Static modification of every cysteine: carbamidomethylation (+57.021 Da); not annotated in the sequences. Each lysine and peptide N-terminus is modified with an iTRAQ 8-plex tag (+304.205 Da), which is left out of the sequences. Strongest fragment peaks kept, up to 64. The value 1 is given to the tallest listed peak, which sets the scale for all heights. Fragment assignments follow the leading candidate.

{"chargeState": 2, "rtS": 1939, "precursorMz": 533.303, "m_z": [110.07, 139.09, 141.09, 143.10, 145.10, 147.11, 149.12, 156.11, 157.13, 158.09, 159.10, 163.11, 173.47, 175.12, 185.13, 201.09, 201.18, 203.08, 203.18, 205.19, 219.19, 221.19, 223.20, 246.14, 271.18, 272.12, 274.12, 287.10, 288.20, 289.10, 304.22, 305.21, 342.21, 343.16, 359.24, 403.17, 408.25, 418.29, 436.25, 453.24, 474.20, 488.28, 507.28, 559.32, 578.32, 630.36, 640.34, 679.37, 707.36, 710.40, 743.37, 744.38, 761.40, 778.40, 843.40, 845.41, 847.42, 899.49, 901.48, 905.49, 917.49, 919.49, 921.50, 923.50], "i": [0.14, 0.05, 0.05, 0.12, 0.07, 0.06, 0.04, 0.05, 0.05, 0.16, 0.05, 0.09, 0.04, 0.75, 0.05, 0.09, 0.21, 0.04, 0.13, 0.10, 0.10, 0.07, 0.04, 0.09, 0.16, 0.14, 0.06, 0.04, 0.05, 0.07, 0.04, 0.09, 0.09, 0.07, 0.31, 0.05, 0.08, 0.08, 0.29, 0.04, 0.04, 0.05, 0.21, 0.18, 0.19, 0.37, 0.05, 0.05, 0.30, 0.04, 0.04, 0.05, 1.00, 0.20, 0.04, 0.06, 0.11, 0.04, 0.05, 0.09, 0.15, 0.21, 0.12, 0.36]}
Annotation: 157.13 (AL-CO internal) | 158.09 (y1-NH3) | 175.12 (y1) | 185.13 (AL internal) | 201.09 (AE internal) | 271.18 (y2-NH3) | 272.12 (AAE internal) | 288.20 (y2) | 342.21 (y3-NH3) | 343.16 (AAEA internal) | 359.24 (y3) | 408.25 (a1) | 436.25 (b1) | 488.28 (y4) | 507.28 (b2) | 559.32 (y5) | 578.32 (b3) | 630.36 (y6) | 679.37 (a4) | 707.36 (b4) | 778.40 (b5)
Top hit: MAAEALR (prob. 0.99)
Modified residues: only the fixed ones; Elemental formula: C38[13C]7H80N13[15N]O13S; Theoretical neutral mass: 1064.5955 Da; Intensity explained: 46%; Bond coverage: 6 of 6; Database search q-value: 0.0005; Residues whose order the peaks leave open: none

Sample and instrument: The sample was obtained from Sus scrofa domesticus. Sample conditions: run type: fraction series; strain: Duroc x Landrace x Large White crossbred; material: longissimus dorsi skeletal muscle; multiplexed diets: control (1.31% lysine), lysine deficiency (0.83% lysine), lysine rescue, pooled reference; fraction: 14. Proteins were digested with trypsin. Fragmentation was carried out by HCD, with Orbitrap Fusion as the instrument.